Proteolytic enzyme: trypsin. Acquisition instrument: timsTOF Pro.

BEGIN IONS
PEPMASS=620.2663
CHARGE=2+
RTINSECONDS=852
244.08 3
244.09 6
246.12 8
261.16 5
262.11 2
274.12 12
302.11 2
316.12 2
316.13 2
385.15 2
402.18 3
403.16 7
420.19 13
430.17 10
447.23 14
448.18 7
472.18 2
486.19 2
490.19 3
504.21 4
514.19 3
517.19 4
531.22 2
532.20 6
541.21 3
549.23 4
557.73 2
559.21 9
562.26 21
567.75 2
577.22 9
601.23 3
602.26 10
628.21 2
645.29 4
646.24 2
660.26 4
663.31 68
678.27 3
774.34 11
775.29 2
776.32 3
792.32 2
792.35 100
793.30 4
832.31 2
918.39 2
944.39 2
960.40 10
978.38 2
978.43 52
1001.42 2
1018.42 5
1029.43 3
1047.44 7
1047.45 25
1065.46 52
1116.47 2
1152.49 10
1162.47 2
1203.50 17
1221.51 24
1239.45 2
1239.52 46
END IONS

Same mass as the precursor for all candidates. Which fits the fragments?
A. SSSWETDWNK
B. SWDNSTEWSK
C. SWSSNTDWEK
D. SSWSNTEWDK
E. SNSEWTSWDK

A, SSSWETDWNK. The number of matched b and y ions is 13 for A, 2 for B, 4 for C, 6 for D and 3 for E.

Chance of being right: 99%
Labelled peaks:
m/z 244.09: b3-H2O
m/z 246.12: int. SW-CO
m/z 261.16: y2
m/z 262.11: b3
m/z 274.12: int. SW
m/z 302.11: int. DW
m/z 316.13: int. WE
m/z 385.15: int. SWE-H2O
m/z 403.16: int. SWE
m/z 420.19: a4
m/z 430.17: b4-H2O
m/z 447.23: y3
m/z 448.18: b4
m/z 490.19: int. SSWE
m/z 504.21: int. SWET
m/z 532.20: int. WETD
m/z 549.23: a5
m/z 559.21: b5-H2O
m/z 562.26: y4
m/z 567.75: y9-H2O++
m/z 577.22: b5
m/z 660.26: b6-H2O
m/z 663.31: y5
m/z 678.27: b6
m/z 774.34: y6-H2O
m/z 775.29: b7-H2O
m/z 792.35: y6
m/z 793.30: b7
m/z 978.43: y7
m/z 1047.45: y8-H2O
m/z 1065.46: y8
m/z 1152.49: y9
m/z 1239.52: precursor